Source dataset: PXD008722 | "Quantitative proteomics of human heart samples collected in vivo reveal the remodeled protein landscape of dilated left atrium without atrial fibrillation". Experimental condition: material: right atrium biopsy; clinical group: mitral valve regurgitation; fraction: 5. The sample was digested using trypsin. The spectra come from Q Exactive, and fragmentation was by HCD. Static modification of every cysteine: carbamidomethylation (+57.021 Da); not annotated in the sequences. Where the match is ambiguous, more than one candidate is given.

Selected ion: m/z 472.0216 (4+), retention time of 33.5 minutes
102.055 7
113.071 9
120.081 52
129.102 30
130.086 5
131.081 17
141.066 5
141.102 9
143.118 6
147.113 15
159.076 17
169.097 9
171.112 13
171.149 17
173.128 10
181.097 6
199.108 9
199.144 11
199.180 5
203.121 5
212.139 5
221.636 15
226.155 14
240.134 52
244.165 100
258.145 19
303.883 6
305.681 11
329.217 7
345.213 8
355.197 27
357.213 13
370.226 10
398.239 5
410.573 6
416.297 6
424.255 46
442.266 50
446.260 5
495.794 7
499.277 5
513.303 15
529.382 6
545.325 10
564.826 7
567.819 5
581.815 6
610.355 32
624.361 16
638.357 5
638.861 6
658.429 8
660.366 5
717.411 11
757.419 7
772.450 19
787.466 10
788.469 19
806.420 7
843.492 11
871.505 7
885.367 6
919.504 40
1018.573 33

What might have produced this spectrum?
GTVVMKDGKVIFPAPTPK [0.99]

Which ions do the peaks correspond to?
y2+ (244.165) | imm F (120.081) | b3-H2O+ (240.134) | y4+ (442.266) | y4-H2O+ (424.255) | y6+ (610.355) | y1-H2O+ (129.102) | b3+ (258.145) | b2+ (159.076) | a2+ (131.081) | int(VV-CO) (171.149) | y1+ (147.113) | y4++ (221.636) | y5+ (513.303) | y2-H2O+ (226.155) | b4+ (357.213) | int(PT-CO) (171.112) | int(VV) (199.144) | y6++ (305.681) | int(PA-CO) (141.102) | int(PT) (199.108) | int(PA) (169.097) | y3+ (345.213) | b11++ (564.826) | y7+ (757.419) | a4+ (329.217) | int(PT-H2O) (181.097) | b12++ iso1 (638.861) | y1-NH3+ (130.086) | b10-H2O++ (499.277) | b2-H2O+ (141.066) | b12++ (638.357)

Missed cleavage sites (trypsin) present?
The missed-cleavage count is 2, with no cut after K6 and K9.

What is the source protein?
NAD(P) transhydrogenase, mitochondrial (NNT, Q13423), residues 425 to 442.